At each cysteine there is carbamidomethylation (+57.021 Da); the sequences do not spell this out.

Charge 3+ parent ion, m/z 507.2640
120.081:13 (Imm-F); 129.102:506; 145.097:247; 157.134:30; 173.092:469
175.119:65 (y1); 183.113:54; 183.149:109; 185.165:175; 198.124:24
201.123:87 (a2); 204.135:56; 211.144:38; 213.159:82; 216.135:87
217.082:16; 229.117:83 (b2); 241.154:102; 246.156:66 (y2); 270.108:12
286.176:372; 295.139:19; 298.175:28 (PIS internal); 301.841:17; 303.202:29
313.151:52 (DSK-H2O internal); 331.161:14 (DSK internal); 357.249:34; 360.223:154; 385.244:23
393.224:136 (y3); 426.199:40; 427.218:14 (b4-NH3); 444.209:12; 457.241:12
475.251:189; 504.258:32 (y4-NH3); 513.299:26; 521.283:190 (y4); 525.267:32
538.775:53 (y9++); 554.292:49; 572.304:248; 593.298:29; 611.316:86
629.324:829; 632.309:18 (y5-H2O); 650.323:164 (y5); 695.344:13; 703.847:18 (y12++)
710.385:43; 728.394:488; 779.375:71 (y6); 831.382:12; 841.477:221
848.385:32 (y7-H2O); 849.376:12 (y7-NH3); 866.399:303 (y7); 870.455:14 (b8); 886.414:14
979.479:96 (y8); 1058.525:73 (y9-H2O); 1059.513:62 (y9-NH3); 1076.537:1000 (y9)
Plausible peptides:
- IDSKPISEEQFAR 99%
Formula: C66H106N18O23 | Error: +1.5 ppm | Intensity explained: 35% | Cleavages seen: 11 of 12 | Observed mass: 1518.770 Da | Order not fixed by the main ion series: S3-K4

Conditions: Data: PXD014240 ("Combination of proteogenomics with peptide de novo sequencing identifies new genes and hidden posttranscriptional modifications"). Organism of origin: Sordaria macrospora. Recorded for this sample: strain: R19027 (wild type); genotype: wild type; genome: PRJNA391581; material: mycelium; time: 7 days; medium: BMM liquid medium; method: trypsin digestion, pH 8. Proteins were cut into peptides with trypsin.